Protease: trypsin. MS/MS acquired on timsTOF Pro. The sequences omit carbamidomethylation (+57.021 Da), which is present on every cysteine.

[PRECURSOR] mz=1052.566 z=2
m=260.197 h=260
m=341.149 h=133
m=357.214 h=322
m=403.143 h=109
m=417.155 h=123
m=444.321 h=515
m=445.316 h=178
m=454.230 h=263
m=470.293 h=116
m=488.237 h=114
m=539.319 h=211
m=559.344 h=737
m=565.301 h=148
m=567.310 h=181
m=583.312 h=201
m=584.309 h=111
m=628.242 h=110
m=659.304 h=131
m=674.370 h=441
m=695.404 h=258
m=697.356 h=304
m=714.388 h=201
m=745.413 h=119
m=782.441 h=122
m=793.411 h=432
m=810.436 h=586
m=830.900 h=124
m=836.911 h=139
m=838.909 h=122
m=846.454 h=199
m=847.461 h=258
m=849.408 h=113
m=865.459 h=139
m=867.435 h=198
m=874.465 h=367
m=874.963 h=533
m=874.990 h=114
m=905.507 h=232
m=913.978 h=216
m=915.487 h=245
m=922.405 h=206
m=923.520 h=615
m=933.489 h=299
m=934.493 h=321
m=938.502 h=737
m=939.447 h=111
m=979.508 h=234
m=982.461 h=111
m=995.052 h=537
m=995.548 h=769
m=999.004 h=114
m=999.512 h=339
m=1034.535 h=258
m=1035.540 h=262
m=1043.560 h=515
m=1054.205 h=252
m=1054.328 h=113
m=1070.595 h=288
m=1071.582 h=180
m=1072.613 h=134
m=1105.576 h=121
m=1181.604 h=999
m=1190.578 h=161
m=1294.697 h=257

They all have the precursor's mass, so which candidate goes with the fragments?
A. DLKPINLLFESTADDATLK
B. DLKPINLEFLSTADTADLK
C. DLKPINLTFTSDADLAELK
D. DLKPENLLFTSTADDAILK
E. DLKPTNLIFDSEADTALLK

DLKPENLLFTSTADDAILK, listed as D. Totals of matched b and y ions: 7 for A, 11 for B, 6 for C, 21 for D and 9 for E.

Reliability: high, 99%
Ion assignments: y2 260.20 | y4 444.32 | y5 559.34 | y6 674.37 | y7 745.41 | y8 846.45 | y9 933.49 | y10 1034.54 | y11 1181.60 | y12 1294.70 | y16 2+ 874.47 | y17 2+ 938.50 | y18 2+ 995.05 | b3 357.21 | b5 583.31 | b6 697.36 | b7 810.44 | b8 923.52 | b9 1070.60 | b15 2+ 830.90 | b18 2+ 979.51 | y9-H2O 915.49 | y16-H2O 2+ 865.46 | b5-H2O 565.30 | b7-NH3 793.41 | b8-H2O 905.51 | b17-H2O 2+ 913.98 | a7 782.44 | parent-H2O 2+ 1043.56 | int PENL 454.23 | int PENLL 567.31 | y16 2+ isotope 874.96 | y9 isotope 934.49 | y18 2+ isotope 995.55 | y10 isotope 1035.54